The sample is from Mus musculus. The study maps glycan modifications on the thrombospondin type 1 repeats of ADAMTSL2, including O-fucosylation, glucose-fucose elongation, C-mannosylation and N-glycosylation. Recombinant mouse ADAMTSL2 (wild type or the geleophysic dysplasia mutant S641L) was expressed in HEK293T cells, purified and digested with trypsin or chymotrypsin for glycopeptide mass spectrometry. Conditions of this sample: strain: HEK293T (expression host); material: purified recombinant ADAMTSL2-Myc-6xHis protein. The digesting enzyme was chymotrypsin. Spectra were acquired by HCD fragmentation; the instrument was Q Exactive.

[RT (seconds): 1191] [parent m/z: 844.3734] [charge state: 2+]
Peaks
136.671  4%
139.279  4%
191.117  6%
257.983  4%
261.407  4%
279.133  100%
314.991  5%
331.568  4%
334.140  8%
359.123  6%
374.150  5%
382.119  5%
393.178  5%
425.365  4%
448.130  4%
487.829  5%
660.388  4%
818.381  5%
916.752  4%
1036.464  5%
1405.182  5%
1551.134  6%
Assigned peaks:
279.133 y2
393.178 y3
334.140 b3
1036.464 b9
191.117 a2
374.150 internal C(cam)VN
Sequence: AFDLKC(cam)DSVC(cam)VNPY, 90%
Modified residues: carbamidomethylation on C6 and carbamidomethylation on C10 | Explained intensity: 64% | Source protein: Mothers against decapentaplegic homolog 4 (Smad4, P97471) | Organism: Mus musculus | Precursor neutral mass: 1686.732 Da